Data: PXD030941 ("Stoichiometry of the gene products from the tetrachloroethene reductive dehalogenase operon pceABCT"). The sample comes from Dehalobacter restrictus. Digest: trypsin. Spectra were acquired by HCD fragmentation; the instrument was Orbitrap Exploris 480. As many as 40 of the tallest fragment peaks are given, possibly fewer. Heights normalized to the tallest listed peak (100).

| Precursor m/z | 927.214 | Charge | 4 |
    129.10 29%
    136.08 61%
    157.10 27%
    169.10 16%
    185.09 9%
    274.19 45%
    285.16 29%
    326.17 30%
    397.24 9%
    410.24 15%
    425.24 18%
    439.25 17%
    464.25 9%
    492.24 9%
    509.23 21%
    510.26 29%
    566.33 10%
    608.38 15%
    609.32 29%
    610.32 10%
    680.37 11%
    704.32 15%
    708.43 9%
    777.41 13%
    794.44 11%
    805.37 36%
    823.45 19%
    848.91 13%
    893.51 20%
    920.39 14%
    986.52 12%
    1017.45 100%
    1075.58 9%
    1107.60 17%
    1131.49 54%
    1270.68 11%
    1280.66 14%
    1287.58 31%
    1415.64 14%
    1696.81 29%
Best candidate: GVQPLLDAVVDYMPSPLDVPAIQGVNPDTGEEDVR
Conf.: highly likely, 90%
Calculated monoisotopic mass: 3704.8244 Da
Explained intensity: 86%
Cleavages seen: 15 of 34
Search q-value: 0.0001
Stretches of unproven order: G1-V2, P4-L6, D7-A8, V10-D11, Y12-V19, P20-I22, G24-V25, G30-D33, V34-R35
Marked peaks:
m/z 274.19: y2
m/z 704.32: y6
m/z 805.37: y7
m/z 920.39: y8
m/z 1017.45: y9
m/z 509.23: y9^2+
m/z 1131.49: y10
m/z 1287.58: y12
m/z 1415.64: y13
m/z 1696.81: y16
m/z 848.91: y16^2+
m/z 157.10: b2
m/z 285.16: b3
m/z 608.38: b6
m/z 794.44: b8
m/z 893.51: b9
m/z 1107.60: b11
m/z 777.41: b8-17
m/z 129.10: a2
m/z 169.10: int(PA)
m/z 185.09: int(PS)
m/z 326.17: int(PLD)
m/z 410.24: int(PAIQ)
m/z 425.24: int(PLDV)
m/z 439.25: int(PLLD)
m/z 510.26: int(PSPLD)
m/z 566.33: int(PAIQGV)
m/z 609.32: int(PSPLDV)
m/z 136.08: immonium Y